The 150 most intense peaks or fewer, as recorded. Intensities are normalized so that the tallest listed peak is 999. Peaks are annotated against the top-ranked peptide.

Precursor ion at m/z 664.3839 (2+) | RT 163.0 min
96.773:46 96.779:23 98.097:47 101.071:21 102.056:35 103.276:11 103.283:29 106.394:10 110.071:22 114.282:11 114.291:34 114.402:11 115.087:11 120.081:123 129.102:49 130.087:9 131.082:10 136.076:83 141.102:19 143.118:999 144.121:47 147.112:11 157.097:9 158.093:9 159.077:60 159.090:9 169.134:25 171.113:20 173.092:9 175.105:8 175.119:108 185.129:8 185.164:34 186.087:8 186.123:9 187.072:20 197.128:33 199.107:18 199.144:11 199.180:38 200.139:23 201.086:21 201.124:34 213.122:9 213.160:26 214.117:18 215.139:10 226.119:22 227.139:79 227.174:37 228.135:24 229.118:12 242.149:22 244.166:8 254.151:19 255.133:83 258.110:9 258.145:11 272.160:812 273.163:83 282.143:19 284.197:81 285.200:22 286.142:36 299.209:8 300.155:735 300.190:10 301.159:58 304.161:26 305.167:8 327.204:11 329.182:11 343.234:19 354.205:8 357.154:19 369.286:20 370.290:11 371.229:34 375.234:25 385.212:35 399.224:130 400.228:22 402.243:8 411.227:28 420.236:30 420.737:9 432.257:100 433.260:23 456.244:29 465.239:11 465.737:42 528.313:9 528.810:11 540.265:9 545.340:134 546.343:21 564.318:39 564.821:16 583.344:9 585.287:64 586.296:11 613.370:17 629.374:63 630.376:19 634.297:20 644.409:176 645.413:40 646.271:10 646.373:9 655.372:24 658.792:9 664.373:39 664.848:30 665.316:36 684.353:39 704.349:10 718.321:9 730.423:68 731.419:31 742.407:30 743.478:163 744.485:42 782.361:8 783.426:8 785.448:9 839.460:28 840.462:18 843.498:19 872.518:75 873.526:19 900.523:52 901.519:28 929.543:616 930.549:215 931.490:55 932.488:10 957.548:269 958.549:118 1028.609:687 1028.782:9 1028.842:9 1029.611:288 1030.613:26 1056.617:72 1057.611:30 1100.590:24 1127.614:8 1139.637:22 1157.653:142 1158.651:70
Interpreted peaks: immonium E at 102.056, int VG-CO at 129.102, int GT-CO at 131.082, a1+ at 143.118, a1+ M+1 at 144.121, int VG at 157.097, y1-NH3+ at 158.093, int GT at 159.077, b1+ at 171.113, y1+ at 175.119, int VL-CO at 185.164, int GE at 187.072, int VV at 199.144, int TV at 201.124, int VL at 213.160, int EV at 229.118, int GTV at 258.145, a2+ at 272.160, a2+ M+1 at 273.163, b2-H2O+ at 282.143, int EVG at 286.142, b2+ at 300.155, b2+ M+1 at 301.159, a3+ at 371.229, y3+ at 375.234, b3+ at 399.224, b3+ M+1 at 400.228, y4+ at 432.257, y4+ M+1 at 433.260, b4+ at 456.244, y5-NH3+ at 528.313, y5+ at 545.340, y5+ M+1 at 546.343, b5+ at 585.287, y6+ at 644.409, y6+ M+1 at 645.413, precursor-H2O++ at 655.372, b6+ at 684.353, y7+ at 743.478, y7+ M+1 at 744.485, b7+ at 783.426, y8+ at 872.518, y8+ M+1 at 873.526, y9+ at 929.543, y9+ M+1 at 930.549, y10+ at 1028.609, y10+ M+1 at 1029.611, y10+ M+2 at 1030.613, y11-H2O+ at 1139.637, y11+ at 1157.653, y11+ M+1 at 1158.651
Top candidate: (+57.02)-LEVGEVVLGTVR
Match probability: 85%
Not ruled out: none of these, probability 15%
Mods: carbamidomethylation on the N-terminus
Precursor mass error: +1.9 ppm
Share of listed intensity explained: 70%
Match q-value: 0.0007
Residues whose order the peaks leave open: T10-V11

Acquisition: The sample was digested using trypsin. Instrument: Q Exactive; fragmentation: HCD.